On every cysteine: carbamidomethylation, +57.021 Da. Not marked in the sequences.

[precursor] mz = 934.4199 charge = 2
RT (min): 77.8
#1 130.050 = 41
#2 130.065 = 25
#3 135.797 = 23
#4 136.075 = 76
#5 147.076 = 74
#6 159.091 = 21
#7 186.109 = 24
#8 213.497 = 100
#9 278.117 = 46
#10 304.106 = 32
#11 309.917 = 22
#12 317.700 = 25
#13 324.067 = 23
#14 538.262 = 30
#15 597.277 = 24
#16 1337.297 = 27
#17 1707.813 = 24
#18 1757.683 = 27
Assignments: 147.076 -> y1; 278.117 -> y2; 538.262 -> b4; 597.277 -> b10++; 130.050 -> y1-NH3; 136.075 -> immonium Y; 159.091 -> immonium W
Candidate sequences:
* ETHK(ac)PLGDWSYAYMQ, 75%
* (ac)-ETHKPLGDWSYAYMQ, 10%
Source protein: Delta-1-pyrroline-5-carboxylate dehydrogenase, mitochondrial (ALDH4A1, P30038)

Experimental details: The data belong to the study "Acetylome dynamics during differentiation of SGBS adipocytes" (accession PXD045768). Sample species: Homo sapiens. Sample conditions: strain: SGBS; material: differentiating adipocytes (cells); treatment: adipogenic differentiation; extract: acetyl-lysine immunoaffinity enriched peptides. Enzyme: trypsin. MS used: Q Exactive HF.